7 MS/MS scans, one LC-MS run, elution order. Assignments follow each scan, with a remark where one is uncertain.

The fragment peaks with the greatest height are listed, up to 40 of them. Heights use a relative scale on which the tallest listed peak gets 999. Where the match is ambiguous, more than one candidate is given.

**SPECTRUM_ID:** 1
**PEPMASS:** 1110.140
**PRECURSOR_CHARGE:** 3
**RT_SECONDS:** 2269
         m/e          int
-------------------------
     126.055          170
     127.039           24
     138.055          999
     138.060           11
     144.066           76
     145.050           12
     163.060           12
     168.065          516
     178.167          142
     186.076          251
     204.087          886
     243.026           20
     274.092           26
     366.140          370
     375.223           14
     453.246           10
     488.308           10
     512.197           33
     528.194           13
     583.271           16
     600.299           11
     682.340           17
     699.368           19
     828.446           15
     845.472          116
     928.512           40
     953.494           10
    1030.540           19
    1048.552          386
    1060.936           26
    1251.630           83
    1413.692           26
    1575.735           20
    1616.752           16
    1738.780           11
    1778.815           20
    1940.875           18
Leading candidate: ANATIEVK plus an N-glycan near 2483 Da; its composition is open, 90%
Fragment ions: 138.055 [HexNAc fragment oxonium], 144.066 [HexNAc fragment oxonium], 168.065 [HexNAc-2H2O oxonium], 186.076 [HexNAc-H2O oxonium], 204.087 [HexNAc oxonium], 366.140 [HexHexNAc oxonium], 375.223 [y(3)], 453.246 [b(5)-H2O], 488.308 [y(4)], 512.197 [HexHexNAcFuc oxonium], 528.194 [Hex2HexNAc oxonium], 583.271 [b(6)-NH3], 600.299 [b(6)], 682.340 [b(7)-NH3], 699.368 [b(7)], 845.472 [Y0], 1048.552 [Y1], 1251.630 [Y2], 1413.692 [Y3], 1575.735 [Y4]

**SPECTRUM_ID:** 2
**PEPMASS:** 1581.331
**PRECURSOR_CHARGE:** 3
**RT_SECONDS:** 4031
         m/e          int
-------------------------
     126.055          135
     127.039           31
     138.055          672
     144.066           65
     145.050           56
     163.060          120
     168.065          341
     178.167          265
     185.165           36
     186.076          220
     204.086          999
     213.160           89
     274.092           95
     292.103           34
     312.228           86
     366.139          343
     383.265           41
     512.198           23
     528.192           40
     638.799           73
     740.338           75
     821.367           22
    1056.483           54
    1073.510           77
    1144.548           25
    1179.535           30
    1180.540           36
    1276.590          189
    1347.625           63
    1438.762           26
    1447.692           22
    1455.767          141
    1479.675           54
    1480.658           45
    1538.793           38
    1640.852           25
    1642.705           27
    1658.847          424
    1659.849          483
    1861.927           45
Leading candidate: VLVAPPSEEAN[+3284.1741]TTK at M+2, 90%
Intensity explained: 76%; Order not shown by the fragments: V1-L2, P5-K14
Fragment ions: 138.055 [HexNAc fragment oxonium], 144.066 [HexNAc fragment oxonium], 168.065 [HexNAc-2H2O oxonium], 185.165 [a(2)], 186.076 [HexNAc-H2O oxonium], 204.086 [HexNAc oxonium], 213.160 [b(2)], 274.092 [NeuAc-H2O oxonium], 292.103 [NeuAc oxonium], 312.228 [b(3)], 366.139 [HexHexNAc oxonium], 383.265 [b(4)], 512.198 [HexHexNAcFuc oxonium], 528.192 [Hex2HexNAc oxonium], 1056.483 [y(10)-NH3], 1073.510 [y(10)], 1144.548 [y(11)], 1455.767 [Y0], 1658.847 [Y1], 1659.849 [Y1 13C], 1861.927 [Y2]

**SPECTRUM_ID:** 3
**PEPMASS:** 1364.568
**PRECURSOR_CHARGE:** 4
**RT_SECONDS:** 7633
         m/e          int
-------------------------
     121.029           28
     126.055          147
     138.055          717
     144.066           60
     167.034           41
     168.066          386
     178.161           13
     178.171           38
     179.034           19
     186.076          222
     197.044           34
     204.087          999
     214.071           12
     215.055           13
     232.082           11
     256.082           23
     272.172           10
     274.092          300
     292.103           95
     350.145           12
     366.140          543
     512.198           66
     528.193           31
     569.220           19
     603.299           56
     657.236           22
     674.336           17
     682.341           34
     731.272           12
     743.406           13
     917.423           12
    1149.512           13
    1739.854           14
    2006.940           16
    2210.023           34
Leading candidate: AVISMLNETMNEAPEETK with an N-glycan of about 3447 Da, composition not settled, taking the precursor as the M+1 isotope peak, 90%
Fragment ions: 138.055 [HexNAc fragment oxonium], 144.066 [HexNAc fragment oxonium], 168.066 [HexNAc-2H2O oxonium], 186.076 [HexNAc-H2O oxonium], 204.087 [HexNAc oxonium], 274.092 [NeuAc-H2O oxonium], 292.103 [NeuAc oxonium], 366.140 [HexHexNAc oxonium], 512.198 [HexHexNAcFuc oxonium], 528.193 [Hex2HexNAc oxonium], 603.299 [y(5)], 657.236 [HexHexNAcNeuAc oxonium], 674.336 [y(6)], 917.423 [y(8)], 1149.512 [y(10)], 2006.940 [Y0], 2210.023 [Y1]

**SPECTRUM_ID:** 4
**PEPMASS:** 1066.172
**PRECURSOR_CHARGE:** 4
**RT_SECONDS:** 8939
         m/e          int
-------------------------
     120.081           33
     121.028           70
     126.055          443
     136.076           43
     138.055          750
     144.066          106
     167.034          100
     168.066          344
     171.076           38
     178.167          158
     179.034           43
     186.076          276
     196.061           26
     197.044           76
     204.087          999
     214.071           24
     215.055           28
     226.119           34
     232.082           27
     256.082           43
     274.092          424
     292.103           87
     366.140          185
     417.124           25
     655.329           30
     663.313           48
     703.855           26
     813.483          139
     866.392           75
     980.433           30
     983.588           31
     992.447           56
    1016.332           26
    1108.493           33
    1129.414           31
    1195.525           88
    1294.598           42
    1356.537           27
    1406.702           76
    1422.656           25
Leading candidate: unknown

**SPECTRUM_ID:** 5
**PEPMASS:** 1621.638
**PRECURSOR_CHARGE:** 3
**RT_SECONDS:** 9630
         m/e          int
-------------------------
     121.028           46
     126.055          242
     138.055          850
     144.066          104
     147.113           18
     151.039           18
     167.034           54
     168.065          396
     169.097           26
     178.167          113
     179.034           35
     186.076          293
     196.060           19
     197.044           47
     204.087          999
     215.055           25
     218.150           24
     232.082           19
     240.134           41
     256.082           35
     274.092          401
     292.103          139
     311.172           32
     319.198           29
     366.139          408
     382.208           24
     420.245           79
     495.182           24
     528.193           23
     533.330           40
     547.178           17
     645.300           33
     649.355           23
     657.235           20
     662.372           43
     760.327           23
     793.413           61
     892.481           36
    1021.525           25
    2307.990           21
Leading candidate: no peptide assigned

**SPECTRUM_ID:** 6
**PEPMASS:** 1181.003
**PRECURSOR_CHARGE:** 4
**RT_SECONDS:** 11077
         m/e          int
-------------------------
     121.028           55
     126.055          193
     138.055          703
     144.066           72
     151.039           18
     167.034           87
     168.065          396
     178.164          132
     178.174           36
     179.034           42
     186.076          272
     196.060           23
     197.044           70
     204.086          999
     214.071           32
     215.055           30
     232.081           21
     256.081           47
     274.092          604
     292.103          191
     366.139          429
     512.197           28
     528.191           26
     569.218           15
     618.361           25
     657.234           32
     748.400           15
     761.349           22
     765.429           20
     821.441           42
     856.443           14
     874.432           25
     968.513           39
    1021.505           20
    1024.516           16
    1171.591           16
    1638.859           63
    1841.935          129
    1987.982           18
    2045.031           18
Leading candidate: MTQESALIFPFLNK with an N-glycan of about 3082 Da, composition not settled, 90%
Fragment ions: 138.055 [HexNAc fragment oxonium], 144.066 [HexNAc fragment oxonium], 168.065 [HexNAc-2H2O oxonium], 186.076 [HexNAc-H2O oxonium], 204.086 [HexNAc oxonium], 274.092 [NeuAc-H2O oxonium], 292.103 [NeuAc oxonium], 366.139 [HexHexNAc oxonium], 512.197 [HexHexNAcFuc oxonium], 528.191 [Hex2HexNAc oxonium], 618.361 [y(5)], 657.234 [HexHexNAcNeuAc oxonium], 748.400 [y(6)-NH3], 761.349 [b(7)], 765.429 [y(6)], 874.432 [b(8)], 1021.505 [b(9)], 1638.859 [Y0], 1841.935 [Y1], 1987.982 [Y1+Fuc], 2045.031 [Y2]

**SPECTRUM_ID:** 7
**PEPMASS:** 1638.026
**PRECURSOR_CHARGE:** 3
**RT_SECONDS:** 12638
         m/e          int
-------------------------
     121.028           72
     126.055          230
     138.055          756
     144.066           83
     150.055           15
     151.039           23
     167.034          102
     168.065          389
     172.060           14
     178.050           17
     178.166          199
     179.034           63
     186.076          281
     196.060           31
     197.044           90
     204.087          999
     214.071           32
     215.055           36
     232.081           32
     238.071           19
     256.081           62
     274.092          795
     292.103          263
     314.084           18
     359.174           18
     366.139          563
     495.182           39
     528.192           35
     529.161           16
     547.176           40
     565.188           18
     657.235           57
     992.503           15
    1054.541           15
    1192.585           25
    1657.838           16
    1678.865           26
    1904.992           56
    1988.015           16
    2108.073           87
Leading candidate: unknown

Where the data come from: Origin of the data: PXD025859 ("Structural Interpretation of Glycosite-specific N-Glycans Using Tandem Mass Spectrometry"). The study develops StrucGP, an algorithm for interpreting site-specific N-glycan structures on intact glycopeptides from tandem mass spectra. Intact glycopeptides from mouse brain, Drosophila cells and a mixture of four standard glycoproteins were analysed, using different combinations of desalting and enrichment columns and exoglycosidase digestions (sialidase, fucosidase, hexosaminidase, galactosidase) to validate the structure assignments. The digestion used trypsin. Fragmentation: HCD; instrument: Orbitrap Fusion Lumos.